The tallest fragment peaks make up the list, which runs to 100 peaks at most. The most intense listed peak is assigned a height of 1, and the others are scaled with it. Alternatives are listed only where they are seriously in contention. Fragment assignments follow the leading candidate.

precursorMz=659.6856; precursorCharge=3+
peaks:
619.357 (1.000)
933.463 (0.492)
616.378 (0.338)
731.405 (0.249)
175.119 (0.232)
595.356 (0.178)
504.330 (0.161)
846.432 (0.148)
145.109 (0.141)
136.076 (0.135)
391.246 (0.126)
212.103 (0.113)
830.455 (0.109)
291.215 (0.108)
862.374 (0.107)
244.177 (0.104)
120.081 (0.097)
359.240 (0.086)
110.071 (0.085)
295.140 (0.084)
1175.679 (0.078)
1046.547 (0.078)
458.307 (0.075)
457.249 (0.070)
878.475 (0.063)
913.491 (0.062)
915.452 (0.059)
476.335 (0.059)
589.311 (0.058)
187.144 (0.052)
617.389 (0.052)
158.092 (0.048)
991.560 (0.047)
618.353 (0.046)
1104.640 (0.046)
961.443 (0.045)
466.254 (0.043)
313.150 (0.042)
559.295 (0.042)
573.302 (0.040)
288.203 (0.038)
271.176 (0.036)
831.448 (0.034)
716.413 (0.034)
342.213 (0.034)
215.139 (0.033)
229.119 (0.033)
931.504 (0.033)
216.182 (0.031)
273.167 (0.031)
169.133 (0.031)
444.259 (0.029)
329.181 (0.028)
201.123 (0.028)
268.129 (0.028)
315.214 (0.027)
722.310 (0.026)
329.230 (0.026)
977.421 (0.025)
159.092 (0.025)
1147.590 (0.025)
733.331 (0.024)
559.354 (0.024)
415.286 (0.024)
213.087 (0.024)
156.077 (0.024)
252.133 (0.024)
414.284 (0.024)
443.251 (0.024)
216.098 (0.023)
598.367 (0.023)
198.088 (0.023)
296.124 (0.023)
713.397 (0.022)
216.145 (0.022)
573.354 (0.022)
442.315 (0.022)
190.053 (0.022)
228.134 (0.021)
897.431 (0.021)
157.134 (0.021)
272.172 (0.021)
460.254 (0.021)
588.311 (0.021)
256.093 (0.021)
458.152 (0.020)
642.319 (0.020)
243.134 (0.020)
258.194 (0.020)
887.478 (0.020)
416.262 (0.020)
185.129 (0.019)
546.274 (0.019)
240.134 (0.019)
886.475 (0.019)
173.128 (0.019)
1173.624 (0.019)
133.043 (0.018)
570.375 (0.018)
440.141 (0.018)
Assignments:
mz,ion
175.119,y_1+ +R
288.203,y_2+ +L
359.240,y_3+ +A
458.307,y_4+ +V
559.354,y_5+ +T
616.378,y_6+ +G
731.405,y_7+ +D
846.432,y_8+ +D
933.463,y_9+ +S
1046.547,y_10+ +L
1147.590,y_11+ +T
244.177,b_1+ +[iTRAQ4plex]-V
391.246,b_2+ +F
504.330,b_3+ +L
619.357,b_4+ +D
716.413,b_5+ +P
830.455,b_6+ +N
931.504,b_7+ +T
158.092,y_1-NH3+
271.176,y_2-NH3+
342.213,y_3-NH3+
598.367,y_6-H2O+
713.397,y_7-H2O+
915.452,y_9-H2O+
913.491,b_7-H2O+
216.182,a_1+
476.335,a_3+
157.134,int(AL-CO)
173.128,int(LS-CO)
185.129,int(AL)
187.144,int(TL-CO)
198.088,int(NT-H2O)
201.123,int(LS)
212.103,int(PN)
213.087,int(DP)
215.139,int(TL)
216.098,int(NT)
229.119,int(LD)
295.140,int(PNT-H2O)
313.150,int(PNT)
329.181,int(NTL)
120.081,imm F
145.109,intact tag
Candidate: [iTRAQ4plex]-VFLDPNTLSDDGTVALR (0.99)
PTMs: an iTRAQ 4-plex tag on the N-terminus
Formula: C84[13C]3H141N22[15N]O29
Monoisotopic mass: 1976.0337 Da
Precursor mass error: +0.7 ppm
Bonds covered: 16 of 16
Protein's organism: Mus musculus
Observed mass: 1976.035 Da

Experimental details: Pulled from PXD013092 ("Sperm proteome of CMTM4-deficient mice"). Material from Mus musculus was analysed. The protein sample was treated with trypsin for digestion. Acquisition instrument: Q Exactive.